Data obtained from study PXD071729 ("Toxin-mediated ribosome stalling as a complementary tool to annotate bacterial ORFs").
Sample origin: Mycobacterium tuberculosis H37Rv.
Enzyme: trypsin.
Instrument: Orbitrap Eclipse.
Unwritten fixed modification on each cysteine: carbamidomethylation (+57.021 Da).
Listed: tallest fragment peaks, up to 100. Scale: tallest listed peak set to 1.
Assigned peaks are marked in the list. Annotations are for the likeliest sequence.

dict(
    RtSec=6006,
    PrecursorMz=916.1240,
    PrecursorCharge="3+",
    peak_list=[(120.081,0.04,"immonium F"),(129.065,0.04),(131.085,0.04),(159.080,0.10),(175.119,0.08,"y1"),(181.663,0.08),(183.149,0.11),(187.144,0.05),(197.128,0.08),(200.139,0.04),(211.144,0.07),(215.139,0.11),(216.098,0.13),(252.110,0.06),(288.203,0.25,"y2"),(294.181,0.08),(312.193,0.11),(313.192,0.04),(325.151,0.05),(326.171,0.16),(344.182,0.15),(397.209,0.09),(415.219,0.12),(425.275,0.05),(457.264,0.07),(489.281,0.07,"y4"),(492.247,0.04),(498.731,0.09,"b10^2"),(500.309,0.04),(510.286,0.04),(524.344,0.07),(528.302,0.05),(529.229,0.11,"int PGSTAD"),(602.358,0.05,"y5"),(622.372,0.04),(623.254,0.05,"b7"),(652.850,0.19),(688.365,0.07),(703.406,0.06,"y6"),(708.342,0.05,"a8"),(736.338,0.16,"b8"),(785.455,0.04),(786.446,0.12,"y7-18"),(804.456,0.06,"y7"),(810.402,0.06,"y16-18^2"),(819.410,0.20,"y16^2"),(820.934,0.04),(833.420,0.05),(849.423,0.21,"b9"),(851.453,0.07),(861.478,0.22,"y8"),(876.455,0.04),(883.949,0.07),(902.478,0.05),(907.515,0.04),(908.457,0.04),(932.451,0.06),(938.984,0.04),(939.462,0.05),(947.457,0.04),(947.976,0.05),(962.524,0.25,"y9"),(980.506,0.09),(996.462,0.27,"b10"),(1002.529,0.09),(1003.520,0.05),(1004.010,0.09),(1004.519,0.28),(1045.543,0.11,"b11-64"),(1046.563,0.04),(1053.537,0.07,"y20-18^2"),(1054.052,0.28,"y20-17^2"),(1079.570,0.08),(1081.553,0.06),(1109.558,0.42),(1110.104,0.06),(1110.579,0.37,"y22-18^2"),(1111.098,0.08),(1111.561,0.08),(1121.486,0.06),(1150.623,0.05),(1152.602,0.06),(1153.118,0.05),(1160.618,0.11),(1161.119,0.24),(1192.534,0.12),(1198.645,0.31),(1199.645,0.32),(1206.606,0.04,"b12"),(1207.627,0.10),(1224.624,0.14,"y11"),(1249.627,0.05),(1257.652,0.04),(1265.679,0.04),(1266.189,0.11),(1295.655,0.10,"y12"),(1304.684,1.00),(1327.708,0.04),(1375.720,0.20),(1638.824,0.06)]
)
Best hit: AHGQDGGLLM(+15.99)IPGSTADFTGTTLNSLR 0.99
Mods: oxidation on M10 | Cleavages seen: 16 of 26 | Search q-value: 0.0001 | Species: Mycobacterium tuberculosis | Order not fixed by the main ion series: A1-G7, G13-T15, D17-F18, N24-S25
Looks chimeric with: LTEIAPGAVETEFSLVR/2 at m/z 916.49, with 215.14 (b2), 344.18 (b3), 457.26 (b4), 528.30 (b5), 980.51 (y8), 1079.57 (y9), 1207.63 (y11), 1304.68 (y12), 1375.72 (y13)